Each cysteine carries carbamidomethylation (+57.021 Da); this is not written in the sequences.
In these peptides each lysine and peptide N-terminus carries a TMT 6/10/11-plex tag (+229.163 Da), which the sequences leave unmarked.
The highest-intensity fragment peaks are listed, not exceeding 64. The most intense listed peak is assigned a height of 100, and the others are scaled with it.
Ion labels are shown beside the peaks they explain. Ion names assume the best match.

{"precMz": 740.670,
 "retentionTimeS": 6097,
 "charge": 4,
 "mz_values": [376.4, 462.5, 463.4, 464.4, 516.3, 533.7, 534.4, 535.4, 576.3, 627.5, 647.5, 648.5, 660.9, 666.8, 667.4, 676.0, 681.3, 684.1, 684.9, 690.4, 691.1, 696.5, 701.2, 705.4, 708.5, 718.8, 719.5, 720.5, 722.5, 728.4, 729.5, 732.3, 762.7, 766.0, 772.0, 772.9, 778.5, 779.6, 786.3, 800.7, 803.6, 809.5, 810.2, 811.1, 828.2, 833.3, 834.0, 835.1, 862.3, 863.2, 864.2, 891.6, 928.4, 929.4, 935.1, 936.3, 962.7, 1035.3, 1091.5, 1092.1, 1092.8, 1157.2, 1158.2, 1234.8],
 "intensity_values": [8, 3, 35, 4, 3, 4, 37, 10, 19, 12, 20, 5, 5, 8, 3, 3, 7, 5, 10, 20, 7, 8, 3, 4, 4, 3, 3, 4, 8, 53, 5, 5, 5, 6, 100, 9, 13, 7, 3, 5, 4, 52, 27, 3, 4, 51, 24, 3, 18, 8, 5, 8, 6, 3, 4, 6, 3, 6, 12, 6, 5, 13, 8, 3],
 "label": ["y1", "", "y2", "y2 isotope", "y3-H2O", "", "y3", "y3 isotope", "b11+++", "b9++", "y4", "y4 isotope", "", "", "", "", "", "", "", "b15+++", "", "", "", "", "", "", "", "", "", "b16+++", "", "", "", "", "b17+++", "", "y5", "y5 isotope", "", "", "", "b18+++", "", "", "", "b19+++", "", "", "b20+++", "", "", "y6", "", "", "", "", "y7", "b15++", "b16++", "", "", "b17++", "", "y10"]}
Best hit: RNPNVNLTDKDGNTALMIASK (confidence 99%)
Modified residues: only the fixed ones | Calculated mass: 2958.6529 Da | Protein match: Kinase D-interacting substrate of 220 kDa (KIDINS220, Q9ULH0) | Organism: Homo sapiens

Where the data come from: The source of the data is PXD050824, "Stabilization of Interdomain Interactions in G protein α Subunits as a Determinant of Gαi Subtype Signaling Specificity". Sampled organism(s): Homo sapiens. Enzymatic digestion was performed using trypsin. The mass spectrometer used was Orbitrap Fusion, with CID as the fragmentation method. Low-resolution MS/MS; allow 0.5 m/z on fragment masses.